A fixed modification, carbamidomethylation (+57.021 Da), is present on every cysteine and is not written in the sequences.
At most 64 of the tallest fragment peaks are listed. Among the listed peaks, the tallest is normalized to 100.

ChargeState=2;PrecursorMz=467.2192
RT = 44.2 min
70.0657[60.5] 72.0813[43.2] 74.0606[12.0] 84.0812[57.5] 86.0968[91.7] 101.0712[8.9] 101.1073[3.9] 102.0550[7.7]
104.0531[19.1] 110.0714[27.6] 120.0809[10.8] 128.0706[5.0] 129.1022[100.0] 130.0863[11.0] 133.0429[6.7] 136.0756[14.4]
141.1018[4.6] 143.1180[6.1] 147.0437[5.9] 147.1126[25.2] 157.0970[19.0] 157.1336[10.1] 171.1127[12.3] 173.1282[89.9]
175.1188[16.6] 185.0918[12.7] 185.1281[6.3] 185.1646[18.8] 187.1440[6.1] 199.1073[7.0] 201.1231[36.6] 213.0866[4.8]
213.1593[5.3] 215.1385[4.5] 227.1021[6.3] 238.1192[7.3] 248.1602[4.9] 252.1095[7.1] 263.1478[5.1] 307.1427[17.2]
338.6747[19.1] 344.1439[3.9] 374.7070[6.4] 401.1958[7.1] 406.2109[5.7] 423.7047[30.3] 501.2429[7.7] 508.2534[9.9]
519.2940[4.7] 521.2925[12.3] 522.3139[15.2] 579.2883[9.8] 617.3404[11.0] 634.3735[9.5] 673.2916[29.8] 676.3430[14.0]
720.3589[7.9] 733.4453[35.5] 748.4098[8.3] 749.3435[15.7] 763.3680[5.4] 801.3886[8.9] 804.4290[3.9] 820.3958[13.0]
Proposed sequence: SPDDIVCK
Estimated probability: 0.99
Other contenders: none close
Formula: C38H64N10O15S; Matched intensity: 46%; Backbone bonds with an ion: 6 of 7; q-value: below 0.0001; Measured neutral mass: 932.424 Da
Matched peaks: {"y1": 147.11, "y2": 307.14, "y3": 406.21, "y4": 519.29, "y6": 749.34, "y7^2": 423.70, "b2": 185.09, "y1-18": 129.10, "y1-17": 130.09, "a2": 157.10, "int(DDI)": 344.14, "P immonium": 70.07, "V immonium": 72.08, "K-17 immonium": 84.08, "L/I immonium": 86.10, "K immonium": 101.11, "C(cam) immonium": 133.04}

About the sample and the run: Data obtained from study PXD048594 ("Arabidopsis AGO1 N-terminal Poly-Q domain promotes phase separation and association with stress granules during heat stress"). The sample was taken from Arabidopsis thaliana. Conditions of this sample: material: seedlings, GFP immunoprecipitate. Proteins were proteolysed with trypsin. The spectra were recorded on Q Exactive Plus.